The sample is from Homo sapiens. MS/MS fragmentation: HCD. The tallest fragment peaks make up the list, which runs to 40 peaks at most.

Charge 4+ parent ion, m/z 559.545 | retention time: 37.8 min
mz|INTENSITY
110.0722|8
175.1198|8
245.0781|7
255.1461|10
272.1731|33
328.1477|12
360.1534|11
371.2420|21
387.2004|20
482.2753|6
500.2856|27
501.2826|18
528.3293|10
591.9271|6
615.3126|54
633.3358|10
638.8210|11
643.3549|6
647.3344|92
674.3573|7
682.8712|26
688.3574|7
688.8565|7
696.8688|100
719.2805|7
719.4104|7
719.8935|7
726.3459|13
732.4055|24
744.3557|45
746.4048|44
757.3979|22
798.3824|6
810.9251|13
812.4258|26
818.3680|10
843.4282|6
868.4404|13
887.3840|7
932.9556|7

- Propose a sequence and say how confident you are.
  RETPQGELRPEVVEDEVPR (99%)

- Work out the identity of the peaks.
  y1 (175.1198), y2 (272.1731), y3 (371.2420), y4 (500.2856), y5 (615.3126), y6 (744.3557), y7 (843.4282), y14^2 (812.4258), b3 (387.2004), b7 (798.3824), b11^2 (647.3344), b12^2 (696.8688), b13^2 (746.4048), b14^2 (810.9251), b15^2 (868.4404), b16^2 (932.9556), y2-17 (255.1461), y4-18 (482.2753), y6-18 (726.3459), b11-17^2 (638.8210), b12-17^2 (688.3574), internal ED (245.0781), b12-17^2+i (688.8565)

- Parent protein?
  SH3 domain-binding protein 5-like (SH3BP5L, Q7L8J4), residues 11 to 29.

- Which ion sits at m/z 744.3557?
  mz=744.3557; ion=y6; description=the last 6 residues (EDEVPR), charge 1+

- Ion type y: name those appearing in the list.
  y1, y2, y3, y4, y5, y6, y7 and y14.